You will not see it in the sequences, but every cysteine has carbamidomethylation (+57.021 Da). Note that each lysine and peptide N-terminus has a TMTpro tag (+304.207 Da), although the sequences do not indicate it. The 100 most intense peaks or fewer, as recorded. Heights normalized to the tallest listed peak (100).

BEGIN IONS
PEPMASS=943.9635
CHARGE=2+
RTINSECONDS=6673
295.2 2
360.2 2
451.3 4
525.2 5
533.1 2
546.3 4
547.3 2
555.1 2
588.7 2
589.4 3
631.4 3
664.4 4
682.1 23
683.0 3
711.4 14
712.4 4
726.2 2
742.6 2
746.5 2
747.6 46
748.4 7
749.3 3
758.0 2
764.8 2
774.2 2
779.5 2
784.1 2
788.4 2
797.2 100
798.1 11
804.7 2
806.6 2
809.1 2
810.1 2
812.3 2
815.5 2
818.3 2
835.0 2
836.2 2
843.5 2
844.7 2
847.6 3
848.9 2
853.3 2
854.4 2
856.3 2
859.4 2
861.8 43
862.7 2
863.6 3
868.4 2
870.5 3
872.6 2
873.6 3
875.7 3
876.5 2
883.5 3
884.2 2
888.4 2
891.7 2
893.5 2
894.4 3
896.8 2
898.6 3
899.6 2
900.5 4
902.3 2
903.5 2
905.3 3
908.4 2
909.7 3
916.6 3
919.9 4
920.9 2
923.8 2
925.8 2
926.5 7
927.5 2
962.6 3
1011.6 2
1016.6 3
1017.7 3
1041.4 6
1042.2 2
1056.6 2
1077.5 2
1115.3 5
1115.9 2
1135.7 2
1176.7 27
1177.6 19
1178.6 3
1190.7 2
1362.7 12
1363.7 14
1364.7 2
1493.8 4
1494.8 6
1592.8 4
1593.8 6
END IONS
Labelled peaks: y2 (295.2); y4 (525.2); y5 (711.4); b3 (631.4); b4 (746.5); b6 (962.6); b8 (1176.7); b9 (1362.7); b10 (1493.8); b11 (1592.8); b5-H2O (815.5); y5 M+1 (712.4); b8 M+1 (1177.6)
Potential peptides:
1) NVLDSEDVWMVEF | 90%
Modified residues: only the fixed ones
Elemental formula: C79[13C]7H128N16[15N]2O27S
Monoisotopic mass: 1885.9093 Da
Precursor mass error: +1.7 ppm
Share of listed intensity explained: 18%
Source protein: Protein disulfide-isomerase A6 (PDIA6, Q15084)
Taxon: Homo sapiens
Measured neutral mass: 1885.912 Da
Specificity: one end was not made by the enzyme
Order taken from the database: N1-L3, S5-E6, D7-V8, E12-F13

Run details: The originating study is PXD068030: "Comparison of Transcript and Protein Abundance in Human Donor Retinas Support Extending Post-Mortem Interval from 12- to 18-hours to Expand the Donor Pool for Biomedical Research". The sample was prepared from Homo sapiens. Sample conditions: material: retina (macular punch inferior to fovea); mixed in multiplex: post-mortem interval 12 h and 18 h, 7 donors; fraction: high pH fraction 22% acetonitrile. Digestion enzyme: trypsin. The fragmentation method was CID, and the measurements were made on Orbitrap Eclipse. MS2 resolution: low (0.5 m/z tolerance).